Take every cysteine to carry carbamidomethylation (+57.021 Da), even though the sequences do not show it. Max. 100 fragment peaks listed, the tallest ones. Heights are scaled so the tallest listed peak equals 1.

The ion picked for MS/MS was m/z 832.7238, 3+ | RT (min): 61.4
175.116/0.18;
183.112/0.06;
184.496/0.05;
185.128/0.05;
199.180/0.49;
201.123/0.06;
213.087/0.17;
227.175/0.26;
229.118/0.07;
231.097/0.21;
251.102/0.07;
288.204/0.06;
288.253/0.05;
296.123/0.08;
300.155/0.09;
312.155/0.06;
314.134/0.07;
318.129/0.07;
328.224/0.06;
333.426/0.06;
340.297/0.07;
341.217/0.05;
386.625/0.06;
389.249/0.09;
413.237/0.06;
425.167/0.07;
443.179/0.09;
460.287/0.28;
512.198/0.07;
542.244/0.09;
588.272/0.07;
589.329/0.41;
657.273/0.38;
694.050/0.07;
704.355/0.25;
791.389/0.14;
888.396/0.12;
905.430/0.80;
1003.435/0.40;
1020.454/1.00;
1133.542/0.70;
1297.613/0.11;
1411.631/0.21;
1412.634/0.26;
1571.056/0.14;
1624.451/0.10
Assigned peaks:
* 175.116 = y1
* 199.180 = a2
* 201.123 = int EV-CO
* 213.087 = int PD
* 227.175 = b2
* 229.118 = int EV
* 231.097 = int TE
* 288.204 = y2
* 296.123 = int ESP-H2O
* 314.134 = int ESP
* 318.129 = int TES
* 328.224 = b3
* 389.249 = y3
* 443.179 = int PDTE
* 460.287 = y4
* 542.244 = int PDTEV
* 589.329 = y5
* 657.273 = int PDTEVD
* 704.355 = y6
* 791.389 = y7
* 888.396 = y8-NH3
* 905.430 = y8
* 1003.435 = y9-NH3
* 1020.454 = y9
* 1133.542 = y10
* 1411.631 = y12
* 1412.634 = y12 M+1
Likeliest peptide: LITESPDTEVDYLDNSDEATLR
Conf.: 99%
Mass error: -2.2 ppm; Cleavages seen: 13 of 21; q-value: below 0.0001; Neutral mass: 2495.150 Da; Order not fixed by the main ion series: E4-V10, D11-Y12

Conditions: The specimen is from Schistosoma mansoni. The sample: material: esophageal fragment of adult worm; time: adult, 45 days after mouse infection. The proteins had been digested by trypsin. Acquired on Q Exactive HF.